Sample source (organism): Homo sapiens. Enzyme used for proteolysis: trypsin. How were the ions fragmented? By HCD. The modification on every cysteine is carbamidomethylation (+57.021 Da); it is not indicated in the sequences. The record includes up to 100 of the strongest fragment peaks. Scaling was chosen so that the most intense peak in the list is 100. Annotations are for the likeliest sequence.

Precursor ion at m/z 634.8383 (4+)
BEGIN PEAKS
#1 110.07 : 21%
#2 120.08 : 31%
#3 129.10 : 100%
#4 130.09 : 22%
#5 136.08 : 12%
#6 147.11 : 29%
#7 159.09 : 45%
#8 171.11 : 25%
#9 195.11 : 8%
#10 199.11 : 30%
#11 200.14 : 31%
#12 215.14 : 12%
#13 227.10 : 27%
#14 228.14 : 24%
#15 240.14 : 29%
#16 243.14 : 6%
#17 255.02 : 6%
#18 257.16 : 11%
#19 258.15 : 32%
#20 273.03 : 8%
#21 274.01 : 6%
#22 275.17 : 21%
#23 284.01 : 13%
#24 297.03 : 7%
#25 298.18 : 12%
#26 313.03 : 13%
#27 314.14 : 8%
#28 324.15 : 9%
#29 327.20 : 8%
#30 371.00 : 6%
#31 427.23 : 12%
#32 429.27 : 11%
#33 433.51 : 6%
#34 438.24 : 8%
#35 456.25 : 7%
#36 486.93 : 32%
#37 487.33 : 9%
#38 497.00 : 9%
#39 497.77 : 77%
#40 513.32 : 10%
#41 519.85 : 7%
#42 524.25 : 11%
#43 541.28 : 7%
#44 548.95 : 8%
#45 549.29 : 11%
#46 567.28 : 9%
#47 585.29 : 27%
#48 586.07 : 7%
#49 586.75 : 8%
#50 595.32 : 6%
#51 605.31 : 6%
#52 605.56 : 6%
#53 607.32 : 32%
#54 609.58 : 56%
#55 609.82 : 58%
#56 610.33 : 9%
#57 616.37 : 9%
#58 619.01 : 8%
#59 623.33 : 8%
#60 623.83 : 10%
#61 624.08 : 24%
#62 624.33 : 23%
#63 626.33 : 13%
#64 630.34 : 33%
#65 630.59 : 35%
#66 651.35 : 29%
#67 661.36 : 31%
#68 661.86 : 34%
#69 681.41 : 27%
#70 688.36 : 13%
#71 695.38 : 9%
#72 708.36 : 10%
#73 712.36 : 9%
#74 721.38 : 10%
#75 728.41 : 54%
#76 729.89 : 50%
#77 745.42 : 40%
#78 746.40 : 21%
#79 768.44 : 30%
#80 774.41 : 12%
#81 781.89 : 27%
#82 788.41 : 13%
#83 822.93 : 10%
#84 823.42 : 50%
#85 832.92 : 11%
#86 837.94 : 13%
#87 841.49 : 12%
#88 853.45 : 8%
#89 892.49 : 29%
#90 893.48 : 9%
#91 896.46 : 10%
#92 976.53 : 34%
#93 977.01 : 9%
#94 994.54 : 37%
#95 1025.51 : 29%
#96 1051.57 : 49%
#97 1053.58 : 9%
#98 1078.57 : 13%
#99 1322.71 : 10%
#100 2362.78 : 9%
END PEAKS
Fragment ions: 110.07 H immonium, 120.08 F immonium, 129.10 y1-H2O, 130.09 y1-NH3, 147.11 y1, 159.09 W immonium, 171.11 a2, 199.11 b2, 257.16 y2-H2O, 258.15 y2-NH3, 275.17 y2, 438.24 b4-H2O, 456.25 b4, 486.93 y12^3, 487.33 y4, 548.95 y13^3, 549.29 y13^3 isotope, 567.28 b5-H2O, 585.29 b5, 609.58 y20^4, 609.82 y20^4 isotope, 616.37 y5, 630.34 parent-H2O^4, 630.59 parent-NH3^4, 651.35 y16^3, 661.36 y11^2, 661.86 y11^2 isotope, 708.36 b12^2, 721.38 y12-NH3^2, 729.89 y12^2, 745.42 y6, 781.89 b13^2, 822.93 y13^2, 892.49 b8, 896.46 b15^2, 976.53 y16^2, 1025.51 b17^2, 1078.57 b9
Sequences that fit:
  TPEKEPPLWHAEFTKEELVQK (0.98)
Mods: none | Formula: C117H178N28O35 | Precursor mass error: +9.1 ppm | Cleavages seen: 14 of 20 | Observed mass: 2535.324 Da | Residues whose order the peaks leave open: E3-K4, P6-L8, A11-E12, T14-K15, L18-V19